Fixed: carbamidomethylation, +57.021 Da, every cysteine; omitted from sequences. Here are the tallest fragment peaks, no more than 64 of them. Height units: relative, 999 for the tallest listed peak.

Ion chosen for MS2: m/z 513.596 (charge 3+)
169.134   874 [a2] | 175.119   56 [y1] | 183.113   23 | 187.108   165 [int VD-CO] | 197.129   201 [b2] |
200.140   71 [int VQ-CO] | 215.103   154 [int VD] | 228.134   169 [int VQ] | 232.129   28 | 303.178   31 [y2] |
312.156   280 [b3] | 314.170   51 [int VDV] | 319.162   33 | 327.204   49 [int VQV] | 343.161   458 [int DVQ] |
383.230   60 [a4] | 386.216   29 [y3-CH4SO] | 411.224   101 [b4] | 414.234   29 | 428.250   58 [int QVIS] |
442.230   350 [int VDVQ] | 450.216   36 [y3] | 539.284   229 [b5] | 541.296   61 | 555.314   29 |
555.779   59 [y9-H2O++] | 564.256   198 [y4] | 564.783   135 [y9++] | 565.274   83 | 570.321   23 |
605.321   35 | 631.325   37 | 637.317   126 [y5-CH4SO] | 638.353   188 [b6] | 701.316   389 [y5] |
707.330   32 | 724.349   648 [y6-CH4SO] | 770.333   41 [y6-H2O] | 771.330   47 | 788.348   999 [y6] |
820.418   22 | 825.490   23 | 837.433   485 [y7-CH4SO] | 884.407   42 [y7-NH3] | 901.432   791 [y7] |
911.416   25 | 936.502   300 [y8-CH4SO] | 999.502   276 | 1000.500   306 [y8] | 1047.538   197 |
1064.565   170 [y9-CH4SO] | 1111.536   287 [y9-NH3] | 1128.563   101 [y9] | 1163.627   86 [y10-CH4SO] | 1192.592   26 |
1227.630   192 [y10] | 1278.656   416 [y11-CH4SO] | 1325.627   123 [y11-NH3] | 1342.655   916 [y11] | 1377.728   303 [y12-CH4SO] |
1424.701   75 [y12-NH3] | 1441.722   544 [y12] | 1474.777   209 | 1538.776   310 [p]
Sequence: PVDVQVISHNM[Oxidation]QR 99%
Modified residues: oxidation on M11; Elemental formula: C64H107N21O21S; Cleavages seen: 12 of 12; Measured neutral mass: 1537.766 Da; Order not shown by the fragments: none

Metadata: Organisms in this study: Spodoptera frugiperda and Trichoplusia ni. Protease used: trypsin. These are deconvoluted peaks, so an ion of higher charge, the precursor included, can appear at its 1+ m/z.